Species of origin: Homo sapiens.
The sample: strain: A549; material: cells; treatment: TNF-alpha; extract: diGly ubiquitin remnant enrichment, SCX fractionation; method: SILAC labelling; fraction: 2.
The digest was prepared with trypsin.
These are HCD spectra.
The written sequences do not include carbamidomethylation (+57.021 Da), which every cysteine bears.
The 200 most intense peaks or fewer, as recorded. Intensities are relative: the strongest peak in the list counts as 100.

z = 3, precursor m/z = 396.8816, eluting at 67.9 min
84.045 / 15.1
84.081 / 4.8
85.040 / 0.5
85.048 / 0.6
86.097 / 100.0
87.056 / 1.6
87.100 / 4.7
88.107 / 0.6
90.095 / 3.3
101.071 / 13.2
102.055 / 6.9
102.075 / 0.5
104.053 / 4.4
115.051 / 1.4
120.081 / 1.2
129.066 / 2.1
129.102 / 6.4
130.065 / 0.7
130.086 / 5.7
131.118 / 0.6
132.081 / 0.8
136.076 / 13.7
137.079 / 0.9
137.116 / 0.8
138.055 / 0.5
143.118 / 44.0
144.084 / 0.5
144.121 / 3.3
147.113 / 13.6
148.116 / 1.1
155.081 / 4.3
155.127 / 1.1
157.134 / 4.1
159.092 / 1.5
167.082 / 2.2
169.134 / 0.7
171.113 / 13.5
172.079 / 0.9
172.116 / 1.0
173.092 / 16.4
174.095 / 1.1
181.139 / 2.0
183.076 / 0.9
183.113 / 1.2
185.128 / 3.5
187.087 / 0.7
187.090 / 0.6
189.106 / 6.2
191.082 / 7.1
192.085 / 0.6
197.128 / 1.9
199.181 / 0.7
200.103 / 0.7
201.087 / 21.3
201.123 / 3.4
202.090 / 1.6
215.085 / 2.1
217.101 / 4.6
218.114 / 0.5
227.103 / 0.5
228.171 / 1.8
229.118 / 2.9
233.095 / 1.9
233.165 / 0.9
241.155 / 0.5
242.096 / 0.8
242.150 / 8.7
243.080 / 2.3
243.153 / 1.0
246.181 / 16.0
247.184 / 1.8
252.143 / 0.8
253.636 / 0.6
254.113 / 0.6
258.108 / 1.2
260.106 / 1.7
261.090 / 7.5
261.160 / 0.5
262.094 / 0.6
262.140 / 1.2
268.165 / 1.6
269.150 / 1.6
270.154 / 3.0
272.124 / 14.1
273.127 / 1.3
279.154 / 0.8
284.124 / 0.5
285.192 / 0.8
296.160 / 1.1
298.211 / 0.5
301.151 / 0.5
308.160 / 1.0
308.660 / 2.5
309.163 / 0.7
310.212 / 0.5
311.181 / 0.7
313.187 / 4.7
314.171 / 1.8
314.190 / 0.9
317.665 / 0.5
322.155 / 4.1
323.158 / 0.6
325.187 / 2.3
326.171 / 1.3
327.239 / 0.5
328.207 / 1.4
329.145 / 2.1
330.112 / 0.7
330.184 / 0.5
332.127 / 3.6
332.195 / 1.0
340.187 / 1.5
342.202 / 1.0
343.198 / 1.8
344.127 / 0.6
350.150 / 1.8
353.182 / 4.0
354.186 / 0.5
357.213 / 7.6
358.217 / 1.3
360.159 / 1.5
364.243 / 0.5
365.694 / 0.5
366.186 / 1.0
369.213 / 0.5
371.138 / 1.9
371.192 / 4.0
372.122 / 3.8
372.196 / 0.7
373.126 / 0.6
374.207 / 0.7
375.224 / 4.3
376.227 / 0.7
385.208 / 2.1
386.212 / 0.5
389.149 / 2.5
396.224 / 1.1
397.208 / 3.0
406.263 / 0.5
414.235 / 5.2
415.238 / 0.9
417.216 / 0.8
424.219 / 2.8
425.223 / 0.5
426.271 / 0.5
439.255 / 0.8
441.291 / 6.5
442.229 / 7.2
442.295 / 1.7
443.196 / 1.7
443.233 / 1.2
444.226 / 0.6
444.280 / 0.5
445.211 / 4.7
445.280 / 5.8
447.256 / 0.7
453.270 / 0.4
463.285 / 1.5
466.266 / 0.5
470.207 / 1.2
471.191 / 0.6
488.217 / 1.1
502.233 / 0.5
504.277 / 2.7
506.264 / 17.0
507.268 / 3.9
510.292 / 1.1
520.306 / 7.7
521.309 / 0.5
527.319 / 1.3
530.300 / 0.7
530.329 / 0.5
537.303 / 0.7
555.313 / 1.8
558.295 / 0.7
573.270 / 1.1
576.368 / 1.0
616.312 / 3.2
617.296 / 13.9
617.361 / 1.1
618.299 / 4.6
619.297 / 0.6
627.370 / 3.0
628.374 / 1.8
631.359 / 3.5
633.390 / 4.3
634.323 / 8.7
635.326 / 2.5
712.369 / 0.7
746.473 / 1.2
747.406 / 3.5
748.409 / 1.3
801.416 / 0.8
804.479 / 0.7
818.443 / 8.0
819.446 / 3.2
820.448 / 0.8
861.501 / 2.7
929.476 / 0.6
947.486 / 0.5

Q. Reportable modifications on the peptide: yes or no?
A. The answer is no.

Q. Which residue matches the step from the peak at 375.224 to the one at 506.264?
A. The two peaks differ by 131.040; this matches methionine (M), residue mass 131.040.

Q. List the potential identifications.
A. GLAEALQMEVK
ID confidence: 0.99

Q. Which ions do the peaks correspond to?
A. 86.097 immonium L/I, 143.118 a2, 201.087 int AE, 506.264 y4, 173.092 int AE-CO, 246.181 y2, 84.045 immonium E-H2O, 272.124 int AEA, 617.296 y5-NH3, 147.113 y1, 171.113 b2, 101.071 immonium Q, 242.150 b3, 634.323 y5, 818.443 y7, 357.213 y3-H2O, 261.090 int ME, 442.229 b5, 102.055 immonium E, 129.102 y1-H2O, 130.086 y1-NH3, 414.235 a5, 84.081 immonium K-NH3, 313.187 int ALQ, 87.100 immonium L/I iso1, 618.299 y5-NH3 iso1, 104.053 immonium M, 375.224 y3, 157.134 int LA-CO, 371.192 b4, 353.182 b4-H2O, 507.268 y4 iso1, 747.406 y6, 185.128 int LA, 201.123 int EV-CO, 144.121 a2 iso1, 616.312 y5-H2O, 819.446 y7 iso1, 229.118 int EV, 424.219 b5-H2O, 635.326 y5 iso1, 308.660 y5-H2O++, 389.149 int QME, 243.080 int ME-H2O, 385.208 int LAEA, 371.138 int QME-H2O, 233.095 int ME-CO, 314.171 int LAE, 343.198 a4, 555.313 b6, 228.171 y2-H2O, 247.184 y2 iso1, 260.106 int QM, 202.090 int AE iso1, 360.159 int MEV, 273.127 int AEA iso1, 358.217 y3-H2O iso1, 748.409 y6 iso1, 527.319 a6, 443.233 b5 iso1, 488.217 int QMEV, 296.160 int LAE-H2O, 174.095 int AE-CO iso1, 148.116 y1 iso1, 243.153 b3 iso1, 172.116 b2 iso1, 183.076 int AE-H2O, 415.238 a5 iso1, 314.190 int ALQ iso1, 820.448 y7 iso2, 801.416 y7-NH3, 537.303 b6-H2O, 372.196 b4 iso1, 376.227 y3 iso1, 374.207 y6++, 309.163 y5-H2O++ iso1, 254.113 int AEA-H2O, 85.048 immonium E-H2O iso1, 262.094 int ME iso1, 619.297 y5-NH3 iso2, 253.636 y4++, 929.476 y8-H2O, 444.226 int ALQM, 317.665 y5++, 502.233 int LQME, 947.486 y8, 425.223 b5-H2O iso1, 354.186 b4-H2O iso1, 102.075 immonium Q iso1, 386.212 int LAEA iso1, 365.694 y6-NH3++

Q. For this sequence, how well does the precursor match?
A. Calculation gives m/z 396.8813, hence an error of +0.8 ppm.

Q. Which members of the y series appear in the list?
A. y1, y2, y3, y4, y5, y6, y7 and y8.

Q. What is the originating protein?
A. 3-ketodihydrosphingosine reductase (KDSR, Q06136), residues 195 to 205.

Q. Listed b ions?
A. b2, b3, b4, b5 and b6.